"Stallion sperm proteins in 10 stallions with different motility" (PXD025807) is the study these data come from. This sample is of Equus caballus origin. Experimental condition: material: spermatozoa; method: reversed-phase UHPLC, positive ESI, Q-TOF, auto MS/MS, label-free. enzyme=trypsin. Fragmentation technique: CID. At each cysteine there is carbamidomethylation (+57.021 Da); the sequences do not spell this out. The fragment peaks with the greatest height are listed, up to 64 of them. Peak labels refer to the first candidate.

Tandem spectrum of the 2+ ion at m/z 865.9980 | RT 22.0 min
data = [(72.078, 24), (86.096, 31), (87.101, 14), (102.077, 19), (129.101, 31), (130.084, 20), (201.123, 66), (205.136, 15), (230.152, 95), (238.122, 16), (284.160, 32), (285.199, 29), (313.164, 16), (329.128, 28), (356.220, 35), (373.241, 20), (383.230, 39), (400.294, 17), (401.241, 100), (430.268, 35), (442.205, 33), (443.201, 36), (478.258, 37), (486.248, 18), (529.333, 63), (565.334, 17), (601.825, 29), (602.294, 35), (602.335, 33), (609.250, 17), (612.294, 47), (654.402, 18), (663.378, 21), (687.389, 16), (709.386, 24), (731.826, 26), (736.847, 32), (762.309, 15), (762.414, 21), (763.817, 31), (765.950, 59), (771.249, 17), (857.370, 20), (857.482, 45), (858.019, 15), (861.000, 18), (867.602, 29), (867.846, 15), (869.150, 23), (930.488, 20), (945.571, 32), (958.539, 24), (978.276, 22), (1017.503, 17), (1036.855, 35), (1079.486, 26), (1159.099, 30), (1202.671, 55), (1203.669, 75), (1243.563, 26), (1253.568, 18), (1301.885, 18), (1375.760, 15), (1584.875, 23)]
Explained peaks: {"V immonium": 72.08, "L/I immonium": 86.10, "y1-H2O": 129.10, "y1-NH3": 130.08, "b2": 201.12, "int(PCA)": 329.13, "a4": 373.24, "b4-H2O": 383.23, "b4": 401.24, "b5": 529.33, "y5": 565.33, "y11^2+": 601.83, "y14^2+": 765.95, "prec-NH3^2+": 857.48, "y9": 945.57, "y11": 1202.67, "y11 isotope": 1203.67, "b15": 1584.88}
First choice: VTVTKPCAPIVTFGIK
Estimated probability: 90%
Next best: none in contention
Mods: only the fixed ones
Error: +0.8 ppm
Protein's organism: Equus caballus
Order taken from the database: V1-T2, V3-T4, P6-C7, A8-V11, T12-I15